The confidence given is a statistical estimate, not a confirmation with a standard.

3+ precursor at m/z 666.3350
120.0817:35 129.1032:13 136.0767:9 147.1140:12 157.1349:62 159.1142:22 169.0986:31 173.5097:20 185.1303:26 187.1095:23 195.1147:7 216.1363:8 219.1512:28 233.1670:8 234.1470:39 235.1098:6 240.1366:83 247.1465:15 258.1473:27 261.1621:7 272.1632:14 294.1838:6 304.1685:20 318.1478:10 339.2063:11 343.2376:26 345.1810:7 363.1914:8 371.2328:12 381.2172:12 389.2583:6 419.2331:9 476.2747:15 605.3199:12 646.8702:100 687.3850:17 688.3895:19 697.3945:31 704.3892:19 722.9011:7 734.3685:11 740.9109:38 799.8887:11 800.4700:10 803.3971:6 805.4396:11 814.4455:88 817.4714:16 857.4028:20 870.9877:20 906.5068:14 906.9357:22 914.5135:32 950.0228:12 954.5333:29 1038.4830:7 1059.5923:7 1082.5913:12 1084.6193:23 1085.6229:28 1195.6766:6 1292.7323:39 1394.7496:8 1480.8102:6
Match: ALVDMGMLKDDANEIFSK - strong, 90%
PTMs: none | Elemental formula: C86H141N21O29S2 | Precursor mass error: +9.3 ppm | Explained intensity: 21% | Bond coverage: 8 of 17 | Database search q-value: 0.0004 | Neutral mass: 1995.983 Da | Residues the ladder does not order: A1-L2, G6-K9, D10-I15
Marked peaks:
120.0817  Imm-F
129.1032  y_1-H2O
147.1140  y_1
157.1349  a_2
185.1303  b_2
216.1363  y_2-H2O
234.1470  y_2
381.2172  y_3
734.3685  y_13++
799.8887  y_14++
857.4028  y_15++
906.9357  y_16++
1038.4830  y_9

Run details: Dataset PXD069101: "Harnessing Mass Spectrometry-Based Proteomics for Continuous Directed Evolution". Material from Saccharomyces cerevisiae was analysed. Experimental condition: method: nano C18 LC, Orbitrap Fusion DDA, label-free. Protein digestion was performed with trypsin. Acquired with HCD fragmentation.